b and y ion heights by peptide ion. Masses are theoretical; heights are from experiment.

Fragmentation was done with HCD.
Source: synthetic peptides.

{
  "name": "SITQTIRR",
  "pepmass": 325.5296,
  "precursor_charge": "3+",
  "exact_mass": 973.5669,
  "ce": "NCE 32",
  "masses": [175.119, 201.123, 222.656, 273.180, 302.171, 331.220, 337.209, 387.733, 444.304, 545.352, 673.410],
  "heights": [999, 130, 30, 20, 30, 40, 90, 490, 80, 80, 20],
  "ion": ["y1", "b2", "y3 2+", "y4 2+", "b3", "y2", "y5 2+", "y6 2+", "y3", "y4", "y5"]
}

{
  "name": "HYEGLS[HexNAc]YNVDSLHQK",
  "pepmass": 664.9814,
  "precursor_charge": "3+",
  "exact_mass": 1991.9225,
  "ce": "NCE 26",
  "masses": [147.113, 275.171, 301.130, 364.190, 412.230, 430.172, 470.746, 552.278, 600.278, 612.346, 727.373, 826.442, 940.485, 1103.548],
  "heights": [70, 250, 999, 70, 320, 350, 90, 60, 500, 589, 739, 390, 310, 240],
  "ion": ["y1", "y2", "b2", "y6 2+", "y3", "b3", "y8 2+", "y9 2+", "b5", "y5", "y6", "y7", "y8", "y9"]
}

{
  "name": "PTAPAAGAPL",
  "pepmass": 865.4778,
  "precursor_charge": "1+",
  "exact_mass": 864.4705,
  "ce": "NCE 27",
  "masses": [229.155, 270.145, 367.198, 428.250, 438.235, 509.272, 566.293, 596.340, 637.330, 667.377, 734.383],
  "heights": [50, 50, 20, 10, 110, 190, 140, 370, 999, 80, 40],
  "ion": ["y2", "b3", "b4", "y5", "b5", "b6", "b7", "y7", "b8", "y8", "b9"]
}

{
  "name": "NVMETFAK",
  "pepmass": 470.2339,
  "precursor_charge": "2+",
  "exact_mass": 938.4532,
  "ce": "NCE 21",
  "masses": [147.113, 214.119, 345.159, 363.678, 413.212, 466.266, 595.309, 726.349, 825.417],
  "heights": [20, 300, 30, 10, 40, 40, 120, 999, 30],
  "ion": ["y1", "b2", "b3", "y6 2+", "y7 2+", "y4", "y5", "y6", "y7"]
}

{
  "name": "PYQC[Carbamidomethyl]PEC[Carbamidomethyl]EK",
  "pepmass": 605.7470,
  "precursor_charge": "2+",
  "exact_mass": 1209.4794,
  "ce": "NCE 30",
  "masses": [147.113, 261.123, 276.155, 331.644, 389.182, 436.186, 475.689, 549.213, 557.221, 565.229, 646.265, 662.281, 775.308, 822.312, 935.339, 950.371, 1064.381, 1113.434],
  "heights": [90, 539, 60, 50, 370, 230, 70, 180, 90, 60, 10, 999, 50, 779, 20, 659, 30, 559],
  "ion": ["y1", "b2", "y2", "y5 2+", "b3", "y3", "y7 2+", "b4", "y8 2+", "y4", "b5", "y5", "b6", "y6", "b7", "y7", "b8", "y8"]
}

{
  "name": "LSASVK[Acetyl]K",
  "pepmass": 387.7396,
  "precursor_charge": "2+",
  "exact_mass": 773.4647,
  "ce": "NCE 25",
  "masses": [147.113, 201.123, 272.160, 287.682, 317.218, 359.193, 416.287, 503.319, 574.356, 628.366, 661.388],
  "heights": [150, 380, 60, 20, 180, 60, 80, 260, 909, 20, 999],
  "ion": ["y1", "b2", "b3", "y5 2+", "y2", "b4", "y3", "y4", "y5", "b6", "y6"]
}

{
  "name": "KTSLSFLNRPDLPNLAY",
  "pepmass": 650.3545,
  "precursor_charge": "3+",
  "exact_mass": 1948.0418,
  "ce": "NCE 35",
  "masses": [182.081, 230.150, 253.118, 430.266, 517.298, 524.301, 630.341, 664.366, 686.883, 735.409, 777.451, 792.431, 848.973, 884.491, 1047.595, 1259.674, 1372.758],
  "heights": [470, 30, 140, 20, 10, 10, 210, 30, 430, 50, 20, 999, 160, 60, 30, 30, 30],
  "ion": ["y1", "b2", "y2", "b4", "b5", "b9 2+", "b11 2+", "b6", "b12 2+", "b13 2+", "b7", "b14 2+", "b15 2+", "b16 2+", "b9", "b11", "b12"]
}

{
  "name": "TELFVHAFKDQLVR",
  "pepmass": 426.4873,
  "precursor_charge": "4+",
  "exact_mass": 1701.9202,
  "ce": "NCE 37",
  "masses": [175.119, 231.098, 274.187, 371.877, 379.730, 387.271, 404.900, 453.264, 488.782, 515.330, 557.312, 606.846, 630.357, 680.380, 715.377, 758.452, 905.520, 976.557, 1113.616],
  "heights": [500, 297, 297, 547, 262, 321, 59, 119, 250, 892, 642, 119, 785, 155, 36, 488, 939, 999, 107],
  "ion": ["y1", "b2", "y2", "y9 3+", "y6 2+", "y3", "y10 3+", "y7 2+", "y8 2+", "y4", "y9 2+", "y10 2+", "y5", "y11 2+", "b12 2+", "y6", "y7", "y8", "y9"]
}

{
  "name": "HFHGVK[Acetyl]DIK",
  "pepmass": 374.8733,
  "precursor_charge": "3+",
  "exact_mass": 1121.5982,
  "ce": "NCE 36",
  "masses": [147.113, 211.600, 240.111, 260.197, 285.135, 289.645, 374.698, 375.224, 422.194, 432.212, 479.215, 545.329, 578.283, 644.398, 701.419, 748.389],
  "heights": [999, 769, 200, 579, 679, 20, 110, 100, 80, 110, 220, 180, 260, 20, 60, 20],
  "ion": ["y1", "b3 2+", "b4 2+", "y2", "b2", "b5 2+", "b6 2+", "y3", "b3", "b7 2+", "b4", "y4", "b5", "y5", "y6", "b6"]
}

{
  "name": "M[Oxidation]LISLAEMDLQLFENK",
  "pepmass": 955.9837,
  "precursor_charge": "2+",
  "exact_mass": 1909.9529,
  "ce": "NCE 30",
  "masses": [147.113, 261.127, 261.156, 374.211, 390.198, 461.243, 537.267, 645.364, 650.351, 778.409, 891.493, 1006.520, 1020.474, 1137.561, 1266.604, 1337.641, 1450.725, 1537.757, 1650.812],
  "heights": [40, 609, 170, 999, 150, 180, 280, 30, 240, 140, 140, 160, 20, 200, 270, 420, 120, 400, 80],
  "ion": ["y1", "b2", "y2", "b3", "y3", "b4", "y4", "b6", "y5", "y6", "y7", "y8", "b9", "y9", "y10", "y11", "y12", "y13", "b14"]
}

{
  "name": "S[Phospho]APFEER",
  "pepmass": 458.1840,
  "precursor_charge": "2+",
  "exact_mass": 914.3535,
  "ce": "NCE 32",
  "masses": [175.119, 304.162, 339.166, 433.204, 580.273, 677.325, 748.362],
  "heights": [90, 150, 999, 200, 689, 460, 30],
  "ion": ["y1", "y2", "y5 2+", "y3", "y4", "y5", "y6"]
}